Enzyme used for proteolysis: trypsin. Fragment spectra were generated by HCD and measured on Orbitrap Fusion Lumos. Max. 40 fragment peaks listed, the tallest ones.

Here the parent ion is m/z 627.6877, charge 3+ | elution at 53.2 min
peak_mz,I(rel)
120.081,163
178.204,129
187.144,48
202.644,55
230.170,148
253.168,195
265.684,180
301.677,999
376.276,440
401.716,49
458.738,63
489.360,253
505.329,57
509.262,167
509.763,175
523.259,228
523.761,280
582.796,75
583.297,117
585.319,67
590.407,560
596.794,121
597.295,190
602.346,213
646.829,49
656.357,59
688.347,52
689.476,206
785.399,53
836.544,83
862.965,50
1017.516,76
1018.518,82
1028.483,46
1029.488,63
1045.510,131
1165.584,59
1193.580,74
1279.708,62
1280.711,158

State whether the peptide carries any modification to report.
Yes. Modification(s): a TMT 6/10/11-plex tag on the N-terminus, deamidation on N3 and a TMT 6/10/11-plex tag on K12.

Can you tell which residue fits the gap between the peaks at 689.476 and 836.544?
Observed difference: 147.068. Matching residue: phenylalanine (F). Residue mass: 147.068.

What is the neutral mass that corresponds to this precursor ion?
Neutral mass = 3 × (m/z − 1.00728) = 1880.041 Da.

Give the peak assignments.
imm(F) 120.081
intact tag 230.170
b3^2 301.677
y1 376.276
b5^2 401.716
b6^2 458.738
y2 489.360
b7^2 523.259
b7^2 M+1 523.761
b3-17 585.319
y3 590.407
b8^2 596.794
b3 602.346
b4-17 656.357
y4 689.476
b5-17 785.399
y5 836.544
a7 1017.516
a7 M+1 1018.518
b7-17 1028.483
b7 1045.510
y9 1279.708

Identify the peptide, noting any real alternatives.
[+229.1629]-RTN[+0.9840]AENEFVTIK[+229.1629]
Probability: 0.95